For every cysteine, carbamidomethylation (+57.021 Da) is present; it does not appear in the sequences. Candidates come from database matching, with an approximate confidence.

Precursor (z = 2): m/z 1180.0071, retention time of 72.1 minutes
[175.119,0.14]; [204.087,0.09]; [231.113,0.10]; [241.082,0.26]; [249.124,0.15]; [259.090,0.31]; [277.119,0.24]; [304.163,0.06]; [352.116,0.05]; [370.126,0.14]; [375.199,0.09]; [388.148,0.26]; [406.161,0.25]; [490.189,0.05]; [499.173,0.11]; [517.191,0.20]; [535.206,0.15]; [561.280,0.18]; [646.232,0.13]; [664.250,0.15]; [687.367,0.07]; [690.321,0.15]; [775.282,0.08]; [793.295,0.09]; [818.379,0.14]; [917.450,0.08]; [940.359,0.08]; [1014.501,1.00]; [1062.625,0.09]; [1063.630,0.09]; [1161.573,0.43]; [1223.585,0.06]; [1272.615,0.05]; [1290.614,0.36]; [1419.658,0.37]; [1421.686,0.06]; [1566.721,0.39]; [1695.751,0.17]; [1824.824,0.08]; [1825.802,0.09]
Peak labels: {"175.119": "y1", "304.163": "y2", "375.199": "y3", "561.280": "y4", "690.321": "y5", "818.379": "y6", "917.450": "y7", "1014.501": "y8", "1161.573": "y9", "1290.614": "y10", "1419.658": "y11", "1566.721": "y12", "1824.824": "y14", "277.119": "b2", "406.161": "b3", "535.206": "b4", "664.250": "b5", "793.295": "b6", "940.359": "b7", "1272.615": "y10-H2O", "388.148": "b3-H2O", "517.191": "b4-H2O", "646.232": "b5-H2O", "775.282": "b6-H2O", "249.124": "a2"}
Sequence: EFEEEEFEEFPVQEWAER, probability 99%
Modifications: none
Formula: C107H143N23O38
Precursor error: +1.4 ppm
Share of listed intensity explained: 76%
Bonds covered: 16 of 17
Neutral mass: 2358.000 Da

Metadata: Protease used: trypsin. Fragmentation | HCD.